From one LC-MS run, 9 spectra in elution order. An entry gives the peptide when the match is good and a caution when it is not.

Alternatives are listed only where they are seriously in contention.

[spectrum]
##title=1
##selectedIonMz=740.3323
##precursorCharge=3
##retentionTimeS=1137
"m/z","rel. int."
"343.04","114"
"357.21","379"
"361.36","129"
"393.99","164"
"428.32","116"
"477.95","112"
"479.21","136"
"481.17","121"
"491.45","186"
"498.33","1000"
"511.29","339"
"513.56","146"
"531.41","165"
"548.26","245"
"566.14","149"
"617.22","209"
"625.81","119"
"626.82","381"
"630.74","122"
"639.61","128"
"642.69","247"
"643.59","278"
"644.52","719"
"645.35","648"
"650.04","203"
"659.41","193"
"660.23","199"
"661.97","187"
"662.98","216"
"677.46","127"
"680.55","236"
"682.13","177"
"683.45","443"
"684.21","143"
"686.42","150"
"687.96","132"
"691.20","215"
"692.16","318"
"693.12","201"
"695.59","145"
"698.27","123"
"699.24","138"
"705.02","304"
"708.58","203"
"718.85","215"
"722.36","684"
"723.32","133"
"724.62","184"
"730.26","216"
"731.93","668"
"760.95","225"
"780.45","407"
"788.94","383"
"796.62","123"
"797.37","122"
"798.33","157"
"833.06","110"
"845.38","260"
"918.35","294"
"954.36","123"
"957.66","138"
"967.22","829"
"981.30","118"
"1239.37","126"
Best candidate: no confident match

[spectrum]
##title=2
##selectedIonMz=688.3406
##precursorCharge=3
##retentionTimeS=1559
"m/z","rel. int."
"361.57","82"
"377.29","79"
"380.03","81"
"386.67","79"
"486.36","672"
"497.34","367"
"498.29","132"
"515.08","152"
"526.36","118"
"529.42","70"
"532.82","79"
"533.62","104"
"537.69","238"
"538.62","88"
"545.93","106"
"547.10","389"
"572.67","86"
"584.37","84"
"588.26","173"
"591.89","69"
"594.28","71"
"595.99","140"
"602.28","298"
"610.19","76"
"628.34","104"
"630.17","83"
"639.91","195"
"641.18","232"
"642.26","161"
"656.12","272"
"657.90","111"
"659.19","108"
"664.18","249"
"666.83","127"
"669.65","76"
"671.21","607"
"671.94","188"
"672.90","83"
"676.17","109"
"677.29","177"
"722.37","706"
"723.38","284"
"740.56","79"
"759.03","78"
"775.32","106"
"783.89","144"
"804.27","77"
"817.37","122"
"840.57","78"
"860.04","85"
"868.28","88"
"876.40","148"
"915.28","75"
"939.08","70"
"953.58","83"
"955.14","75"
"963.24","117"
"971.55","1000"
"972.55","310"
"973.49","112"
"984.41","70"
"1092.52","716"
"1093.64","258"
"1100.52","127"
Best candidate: K(+6)ASGFPQPGSEPGQSSSSSTK(+6) (high, 90%)
Molecular formula: C73[13C]12H135N25O34 | Protein's organism: Mus musculus | Order not shown by the fragments: K1-F5, P6-Q7, P8-G9, P12-G13, Q14-S15, S16-K21
Ion assignments: 486.36 -> y(10)(2+); 497.34 -> b(5); 498.29 -> b(5) isotope; 547.10 -> b(11)(2+); 602.28 -> y(6); 671.21 -> y(14)(2+); 722.37 -> b(7); 723.38 -> b(7) isotope; 783.89 -> y(16)(2+); 817.37 -> y(8); 876.40 -> b(9); 971.55 -> y(10); 972.55 -> y(10) isotope; 1092.52 -> b(11); 1093.64 -> b(11) isotope; 1100.52 -> y(11)

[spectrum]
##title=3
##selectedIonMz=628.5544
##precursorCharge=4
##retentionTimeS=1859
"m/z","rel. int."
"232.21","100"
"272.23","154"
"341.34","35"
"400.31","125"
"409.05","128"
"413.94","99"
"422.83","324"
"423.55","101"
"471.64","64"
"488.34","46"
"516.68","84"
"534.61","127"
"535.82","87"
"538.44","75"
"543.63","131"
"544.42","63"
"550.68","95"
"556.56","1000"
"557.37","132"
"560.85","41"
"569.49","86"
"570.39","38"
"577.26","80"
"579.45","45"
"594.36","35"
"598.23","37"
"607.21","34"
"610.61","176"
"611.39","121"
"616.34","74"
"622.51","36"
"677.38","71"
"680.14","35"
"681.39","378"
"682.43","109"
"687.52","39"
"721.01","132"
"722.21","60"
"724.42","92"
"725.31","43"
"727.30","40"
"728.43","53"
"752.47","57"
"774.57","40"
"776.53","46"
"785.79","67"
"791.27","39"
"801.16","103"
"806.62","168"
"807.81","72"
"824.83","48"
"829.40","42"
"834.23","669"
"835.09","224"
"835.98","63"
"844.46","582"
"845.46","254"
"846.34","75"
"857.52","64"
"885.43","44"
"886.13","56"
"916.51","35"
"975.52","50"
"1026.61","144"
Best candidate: SPGRSPVYPESSEGEEHSVVPQR at M+1 (high, 90%)
Molecular formula: C106H164N32O39 | Protein's organism: Mus musculus | Order not shown by the fragments: S1-V7, P9-E10, S12-E13, G14-V20, P21-R23
Ion assignments: 400.31 -> y(3); 422.83 -> b(8)(2+); 556.56 -> y(15)(3+); 569.49 -> y(10)(2+); 579.45 -> b(11)(2+); 677.38 -> y(12)(2+); 681.39 -> b(7); 682.43 -> b(7) isotope; 687.52 -> b(13)(2+); 721.01 -> y(13)(2+); 834.23 -> y(15)(2+); 844.46 -> b(8); 845.46 -> b(8) isotope

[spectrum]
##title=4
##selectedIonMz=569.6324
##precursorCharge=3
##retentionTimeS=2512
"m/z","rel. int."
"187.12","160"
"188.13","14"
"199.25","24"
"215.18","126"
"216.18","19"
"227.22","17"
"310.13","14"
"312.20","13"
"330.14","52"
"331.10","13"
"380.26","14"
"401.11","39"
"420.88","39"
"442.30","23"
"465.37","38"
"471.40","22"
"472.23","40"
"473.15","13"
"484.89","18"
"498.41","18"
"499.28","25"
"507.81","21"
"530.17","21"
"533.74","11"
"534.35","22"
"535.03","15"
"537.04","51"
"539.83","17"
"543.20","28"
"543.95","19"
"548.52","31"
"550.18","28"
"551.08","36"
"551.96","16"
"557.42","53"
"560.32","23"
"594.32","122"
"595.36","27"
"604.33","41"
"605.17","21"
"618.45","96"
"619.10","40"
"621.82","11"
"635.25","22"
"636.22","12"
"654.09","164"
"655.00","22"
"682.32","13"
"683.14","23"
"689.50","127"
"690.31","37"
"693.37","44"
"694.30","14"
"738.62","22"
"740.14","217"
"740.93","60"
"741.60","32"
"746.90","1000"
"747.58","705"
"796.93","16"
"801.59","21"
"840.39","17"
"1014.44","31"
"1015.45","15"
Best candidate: DVDAAYMNK(+6)VELQAK(+6) (very high, 99%)
Molecular formula: C61[13C]12H119N19O25S | Order not shown by the fragments: D1-V2, N8-K9, L12-K15
Ion assignments: 187.12 -> a(2); 215.18 -> b(2); 330.14 -> b(3); 401.11 -> b(4); 465.37 -> y(4); 471.40 -> y(8)(2+); 472.23 -> b(5); 473.15 -> b(5) isotope; 507.81 -> b(9)(2+); 537.04 -> y(9)(2+); 557.42 -> b(10)(2+); 594.32 -> y(5); 595.36 -> y(5) isotope; 618.45 -> y(10)(2+); 635.25 -> b(6); 636.22 -> b(6) isotope; 654.09 -> y(11)(2+); 689.50 -> y(12)(2+); 693.37 -> y(6); 694.30 -> y(6) isotope; 746.90 -> y(13)(2+); 1014.44 -> b(9); 1015.45 -> b(9) isotope

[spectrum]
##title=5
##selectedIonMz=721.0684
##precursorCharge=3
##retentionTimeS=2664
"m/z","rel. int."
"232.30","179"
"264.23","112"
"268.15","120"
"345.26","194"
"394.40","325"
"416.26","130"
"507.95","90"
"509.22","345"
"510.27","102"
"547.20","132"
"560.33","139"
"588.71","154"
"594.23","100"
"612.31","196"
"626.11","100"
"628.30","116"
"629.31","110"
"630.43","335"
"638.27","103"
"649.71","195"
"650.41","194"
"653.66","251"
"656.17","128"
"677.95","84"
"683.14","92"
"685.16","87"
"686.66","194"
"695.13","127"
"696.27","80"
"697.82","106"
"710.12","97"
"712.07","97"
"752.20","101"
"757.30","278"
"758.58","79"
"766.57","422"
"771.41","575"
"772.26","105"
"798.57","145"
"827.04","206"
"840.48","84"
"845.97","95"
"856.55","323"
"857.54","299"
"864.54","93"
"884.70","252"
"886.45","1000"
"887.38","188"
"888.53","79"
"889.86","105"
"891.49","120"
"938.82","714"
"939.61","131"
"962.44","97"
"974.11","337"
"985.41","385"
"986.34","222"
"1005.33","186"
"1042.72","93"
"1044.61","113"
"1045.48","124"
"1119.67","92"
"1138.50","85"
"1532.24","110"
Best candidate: LTAPK(+6)IPEGEK(+6)VDFDDIQK(+6) (very high, 99%)
Molecular formula: C78[13C]18H155N23O32 | Protein's organism: Mus musculus | Order not shown by the fragments: L1-T2, K5-I6, P7-E8, G9-E10, F14-D15, I17-Q18
Ion assignments: 268.15 -> b(3)-H2O; 394.40 -> y(3); 509.22 -> y(4); 510.27 -> y(4) isotope; 560.33 -> y(9)(2+); 626.11 -> y(16)(3+); 630.43 -> b(6); 638.27 -> b(12)(2+); 649.71 -> y(17)(3+); 653.66 -> y(11)(2+); 766.57 -> y(13)(2+); 771.41 -> y(6); 772.26 -> y(6) isotope; 827.04 -> b(15)(2+); 856.55 -> b(8); 884.70 -> b(16)(2+); 886.45 -> y(7); 887.38 -> y(7) isotope; 889.86 -> y(15)(2+); 938.82 -> y(16)(2+); 974.11 -> y(17)(2+); 985.41 -> y(8); 986.34 -> y(8) isotope; 1005.33 -> b(18)(2+); 1042.72 -> b(10); 1119.67 -> y(9)

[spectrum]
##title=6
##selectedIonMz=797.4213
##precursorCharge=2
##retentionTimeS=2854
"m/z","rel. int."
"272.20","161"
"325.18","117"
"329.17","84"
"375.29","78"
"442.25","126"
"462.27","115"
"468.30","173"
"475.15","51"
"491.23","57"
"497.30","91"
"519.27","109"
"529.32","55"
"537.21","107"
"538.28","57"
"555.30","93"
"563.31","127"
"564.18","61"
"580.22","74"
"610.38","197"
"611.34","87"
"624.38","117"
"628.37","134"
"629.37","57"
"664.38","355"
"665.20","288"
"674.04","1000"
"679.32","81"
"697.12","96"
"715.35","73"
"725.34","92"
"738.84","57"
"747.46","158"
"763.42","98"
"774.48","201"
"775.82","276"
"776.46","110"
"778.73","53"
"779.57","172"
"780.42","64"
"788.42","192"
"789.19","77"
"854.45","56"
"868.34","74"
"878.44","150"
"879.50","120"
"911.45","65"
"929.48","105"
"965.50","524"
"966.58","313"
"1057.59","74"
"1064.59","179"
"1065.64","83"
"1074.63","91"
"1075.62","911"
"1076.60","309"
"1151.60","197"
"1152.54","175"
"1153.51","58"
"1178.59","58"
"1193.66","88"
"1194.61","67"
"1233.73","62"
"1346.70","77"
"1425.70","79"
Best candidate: LSQLSVSDVTTSSLR at M+1 (high, 90%)
Molecular formula: C66H117N19O26 | Order not shown by the fragments: L1-S2, S13-R15
Ion assignments: 329.17 -> b(3); 375.29 -> y(3); 442.25 -> b(4); 462.27 -> y(4); 529.32 -> b(5); 563.31 -> y(5); 564.18 -> y(5) isotope; 610.38 -> b(6)-H2O; 628.37 -> b(6); 629.37 -> b(6) isotope; 664.38 -> y(6); 697.12 -> y(13)(2+); 715.35 -> b(7); 763.42 -> y(7); 878.44 -> y(8); 911.45 -> b(9)-H2O; 929.48 -> b(9); 965.50 -> y(9); 966.58 -> y(9) isotope; 1064.59 -> y(10); 1065.64 -> y(10) isotope; 1151.60 -> y(11); 1152.54 -> y(11) isotope

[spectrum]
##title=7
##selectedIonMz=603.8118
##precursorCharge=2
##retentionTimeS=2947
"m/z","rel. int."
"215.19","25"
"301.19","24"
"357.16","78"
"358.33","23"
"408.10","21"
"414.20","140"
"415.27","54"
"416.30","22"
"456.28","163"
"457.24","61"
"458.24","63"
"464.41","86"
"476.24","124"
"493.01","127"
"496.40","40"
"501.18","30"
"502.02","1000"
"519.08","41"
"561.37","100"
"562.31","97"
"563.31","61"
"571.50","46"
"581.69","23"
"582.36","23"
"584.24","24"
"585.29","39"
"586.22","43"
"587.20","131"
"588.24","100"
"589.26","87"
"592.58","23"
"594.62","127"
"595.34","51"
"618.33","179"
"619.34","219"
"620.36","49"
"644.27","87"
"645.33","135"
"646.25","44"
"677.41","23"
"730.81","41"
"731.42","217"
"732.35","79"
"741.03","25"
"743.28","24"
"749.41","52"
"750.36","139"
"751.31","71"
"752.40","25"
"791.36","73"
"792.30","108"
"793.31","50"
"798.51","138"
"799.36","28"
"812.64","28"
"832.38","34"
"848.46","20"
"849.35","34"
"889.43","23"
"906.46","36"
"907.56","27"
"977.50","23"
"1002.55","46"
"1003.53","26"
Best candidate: GFP(ox)GTP(ox)GLPGFK (high, 85%)
Molecular formula: C57H83N13O16 | Protein's organism: Mus musculus | Order not shown by the fragments: G1-F2, L8-K12
Ion assignments: 357.16 -> b(4)-H2O; 358.33 -> b(4)-H2O isotope; 458.24 -> b(5)-H2O; 476.24 -> b(5); 493.01 -> y(10)-H2O(2+); 502.02 -> y(10)(2+); 561.37 -> y(5); 594.62 -> prec-H2O(2+); 618.33 -> y(6); 731.42 -> y(7); 732.35 -> y(7) isotope; 832.38 -> y(8); 889.43 -> y(9); 1002.55 -> y(10); 1003.53 -> y(10) isotope

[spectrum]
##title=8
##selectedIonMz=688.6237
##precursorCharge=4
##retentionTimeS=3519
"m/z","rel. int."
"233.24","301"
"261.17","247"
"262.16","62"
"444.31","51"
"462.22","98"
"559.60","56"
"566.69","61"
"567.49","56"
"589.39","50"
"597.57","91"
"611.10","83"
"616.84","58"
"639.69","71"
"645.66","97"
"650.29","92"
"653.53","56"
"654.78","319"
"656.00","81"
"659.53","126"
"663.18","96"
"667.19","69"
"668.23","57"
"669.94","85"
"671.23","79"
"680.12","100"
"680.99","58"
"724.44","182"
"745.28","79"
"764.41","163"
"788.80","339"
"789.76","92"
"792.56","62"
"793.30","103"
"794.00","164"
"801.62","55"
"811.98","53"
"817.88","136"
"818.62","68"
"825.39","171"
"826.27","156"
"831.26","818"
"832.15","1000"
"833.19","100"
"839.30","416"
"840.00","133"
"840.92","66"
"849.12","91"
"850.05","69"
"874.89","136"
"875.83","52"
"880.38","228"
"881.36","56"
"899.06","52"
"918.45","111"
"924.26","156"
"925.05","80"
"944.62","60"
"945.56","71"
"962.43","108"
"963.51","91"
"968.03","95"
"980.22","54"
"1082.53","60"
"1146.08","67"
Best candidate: IFNSGADLSGITEENAPLK(+6)LSQAVHK(+6) (very high, 99%)
Molecular formula: C108[13C]12H195N33O40 | Protein's organism: Mus musculus | Order not shown by the fragments: A6-L8, N15-S21, Q22-K26
Ion assignments: 233.24 -> a(2); 261.17 -> b(2); 444.31 -> b(4)-H2O; 462.22 -> b(4); 597.57 -> y(16)(3+); 645.66 -> y(18)(3+); 653.53 -> b(13)(2+); 659.53 -> y(12)(2+); 745.28 -> y(21)(3+); 764.41 -> y(22)(3+); 788.80 -> y(14)(2+); 793.30 -> y(23)(3+); 831.26 -> y(24)(3+); 839.30 -> y(15)(2+); 880.38 -> y(25)(3+); 924.26 -> y(17)(2+); 945.56 -> b(10)-NH3; 962.43 -> b(10); 968.03 -> y(18)(2+); 1082.53 -> b(21)(2+)

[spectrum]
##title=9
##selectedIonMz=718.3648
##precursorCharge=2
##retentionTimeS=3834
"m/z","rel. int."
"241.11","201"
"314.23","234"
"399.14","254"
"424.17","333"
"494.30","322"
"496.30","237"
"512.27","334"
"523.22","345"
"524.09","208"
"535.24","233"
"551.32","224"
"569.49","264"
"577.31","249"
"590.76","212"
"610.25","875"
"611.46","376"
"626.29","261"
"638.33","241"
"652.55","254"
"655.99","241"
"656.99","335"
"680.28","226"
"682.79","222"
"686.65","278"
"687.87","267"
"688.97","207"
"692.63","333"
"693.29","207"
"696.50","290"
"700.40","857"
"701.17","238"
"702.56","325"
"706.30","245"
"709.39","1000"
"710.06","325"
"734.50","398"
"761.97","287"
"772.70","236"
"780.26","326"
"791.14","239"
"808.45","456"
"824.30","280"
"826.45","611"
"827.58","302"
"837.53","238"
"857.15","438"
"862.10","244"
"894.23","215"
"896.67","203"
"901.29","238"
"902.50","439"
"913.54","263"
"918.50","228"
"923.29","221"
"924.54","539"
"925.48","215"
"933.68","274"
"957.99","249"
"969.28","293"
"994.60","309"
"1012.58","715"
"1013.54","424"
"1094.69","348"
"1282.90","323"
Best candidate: GGGGLGLGSGLSVGGSGF (high, 90%)
Molecular formula: C61H98N18O22 | Protein's organism: Mus musculus | Termini: one end was not made by the enzyme | Order not shown by the fragments: G1-L5, G8-S9, G10-L11, G14-F18
Ion assignments: 314.23 -> a(5); 399.14 -> b(6); 424.17 -> y(5); 494.30 -> b(7)-H2O; 512.27 -> b(7); 523.22 -> y(6); 551.32 -> b(8)-H2O; 610.25 -> y(7); 638.33 -> b(9)-H2O; 706.30 -> y(8)-NH3; 709.39 -> prec-H2O(2+); 780.26 -> y(9); 808.45 -> b(11)-H2O; 826.45 -> b(11); 827.58 -> b(11) isotope; 913.54 -> b(12); 924.54 -> y(11); 925.48 -> y(11) isotope; 1012.58 -> b(13); 1013.54 -> b(13) isotope; 1094.69 -> y(13)

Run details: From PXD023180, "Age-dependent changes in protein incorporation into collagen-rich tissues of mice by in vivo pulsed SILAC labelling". Organism(s): Mus musculus. Sample details: treatment: pulsed SILAC heavy lysine diet. Protease for the digest: trypsin. Fragmented using CID. Fragment m/z values are accurate only to about 0.5.